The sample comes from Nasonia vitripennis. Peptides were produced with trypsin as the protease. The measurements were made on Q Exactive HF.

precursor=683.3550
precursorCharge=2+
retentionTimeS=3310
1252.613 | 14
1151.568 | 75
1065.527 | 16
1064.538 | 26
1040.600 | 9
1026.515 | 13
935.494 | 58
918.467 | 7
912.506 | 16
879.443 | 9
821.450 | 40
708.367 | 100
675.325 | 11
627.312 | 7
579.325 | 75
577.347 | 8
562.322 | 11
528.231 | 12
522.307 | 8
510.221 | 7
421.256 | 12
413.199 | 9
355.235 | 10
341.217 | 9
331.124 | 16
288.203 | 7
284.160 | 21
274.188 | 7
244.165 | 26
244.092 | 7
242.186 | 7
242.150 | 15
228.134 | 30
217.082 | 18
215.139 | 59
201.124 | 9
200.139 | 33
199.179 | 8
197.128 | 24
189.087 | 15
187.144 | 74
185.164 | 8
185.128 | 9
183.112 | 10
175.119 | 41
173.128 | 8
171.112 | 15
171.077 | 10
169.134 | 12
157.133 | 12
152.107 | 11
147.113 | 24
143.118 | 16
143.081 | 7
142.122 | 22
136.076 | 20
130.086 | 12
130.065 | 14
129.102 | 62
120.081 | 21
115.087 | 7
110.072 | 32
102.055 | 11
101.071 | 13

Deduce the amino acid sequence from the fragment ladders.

The precursor sits at m/z 683.3550 with charge 2+, so the neutral mass is 1364.695 Da.

y ladder, read from the C-terminal end, beginning with water plus a proton (19.018):
y1 175.119: +156.101 = R
y2 274.188: +99.069 = V
y3 421.256: +147.068 = F
y4 522.307: +101.051 = T
y5 579.325: +57.018 = G
y6 708.367: +129.042 = E
y7 821.450: +113.083 = L/I
y8 935.494: +114.044 = N
y9 1064.538: +129.044 = E
y10 1151.568: +87.030 = S
y11 1252.613: +101.045 = T
End of the y ladder to MH+: 113.09 = L/I

Calculated mass 1364.694 Da; matched peptide LTSENLEGTFVR. Note that the steps do not separate L from I.

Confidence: near certain
Fragment matches: [(102.06, "imm. E"), (120.08, "imm. F"), (171.08, "int(TS-H2O)"), (175.12, "y(1)"), (187.14, "a(2)"), (189.09, "int(TS)"), (197.13, "b(2)-H2O"), (200.14, "int(NL-CO)"), (215.14, "b(2)"), (217.08, "int(SE)"), (228.13, "int(NL)"), (244.09, "int(EN)"), (274.19, "y(2)"), (284.16, "b(3)-H2O"), (331.12, "int(SEN)"), (413.20, "b(4)-H2O"), (421.26, "y(3)"), (522.31, "y(4)"), (528.23, "b(5)-NH3"), (579.33, "y(5)"), (708.37, "y(6)"), (821.45, "y(7)"), (918.47, "y(8)-NH3"), (935.49, "y(8)"), (1064.54, "y(9)"), (1151.57, "y(10)"), (1252.61, "y(11)")]